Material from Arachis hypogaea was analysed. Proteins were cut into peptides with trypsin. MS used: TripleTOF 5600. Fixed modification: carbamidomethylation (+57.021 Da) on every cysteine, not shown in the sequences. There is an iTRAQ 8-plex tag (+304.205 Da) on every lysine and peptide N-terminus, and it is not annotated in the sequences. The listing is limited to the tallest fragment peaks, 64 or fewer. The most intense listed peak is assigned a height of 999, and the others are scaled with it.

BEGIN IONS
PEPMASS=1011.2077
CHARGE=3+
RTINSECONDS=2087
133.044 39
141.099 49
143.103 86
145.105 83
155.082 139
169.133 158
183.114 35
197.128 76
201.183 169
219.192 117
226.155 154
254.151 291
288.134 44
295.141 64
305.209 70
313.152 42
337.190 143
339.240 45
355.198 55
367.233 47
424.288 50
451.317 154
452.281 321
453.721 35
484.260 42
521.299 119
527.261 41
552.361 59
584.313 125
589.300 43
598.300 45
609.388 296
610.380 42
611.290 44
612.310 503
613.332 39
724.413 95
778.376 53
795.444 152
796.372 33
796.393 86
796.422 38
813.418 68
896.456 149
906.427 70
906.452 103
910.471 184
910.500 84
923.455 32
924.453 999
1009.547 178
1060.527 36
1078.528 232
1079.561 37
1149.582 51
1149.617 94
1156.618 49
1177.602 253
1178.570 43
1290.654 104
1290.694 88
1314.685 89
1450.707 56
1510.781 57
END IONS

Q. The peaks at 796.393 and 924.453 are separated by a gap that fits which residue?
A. The observed gap, 128.060, agrees with the residue mass of glutamine (Q), 128.059.

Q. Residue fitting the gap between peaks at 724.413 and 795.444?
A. The residue matching the gap of 71.031 is alanine (A), residue mass 71.037.

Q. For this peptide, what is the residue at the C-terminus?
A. It is lysine (K).

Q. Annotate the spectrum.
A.
* 451.317 = y1
* 552.361 = y2
* 609.388 = y3
* 724.413 = y4
* 795.444 = y5
* 910.471 = y6
* 1009.547 = y7
* 1156.618 = y8
* 1314.685 = y10
* 1290.654 = y22^2
* 452.281 = b1
* 612.310 = b2
* 796.393 = b4
* 924.453 = b5
* 1078.528 = b7
* 1177.602 = b8
* 1290.694 = b9
* 1450.707 = b10
* 778.376 = b4-H2O
* 906.452 = b5-H2O
* 1060.527 = b7-H2O
* 424.288 = a1
* 584.313 = a2
* 896.456 = a5
* 155.082 = internal PG
* 169.133 = internal PV-CO
* 197.128 = internal PV
* 254.151 = internal PGV
* 295.141 = internal PSQ-H2O
* 313.152 = internal PSQ
* 355.198 = internal PVGT
* 367.233 = internal PGVI
* 527.261 = internal PGVIC
* 598.300 = internal PGVICA
* 133.044 = Imm-C(cam)

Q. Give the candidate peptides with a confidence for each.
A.
#1 FCPSQPGVICAPVGTFVDADGTK [very high]

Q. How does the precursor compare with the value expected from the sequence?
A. The error is +20.1 ppm, given a calculated m/z of 1011.1874.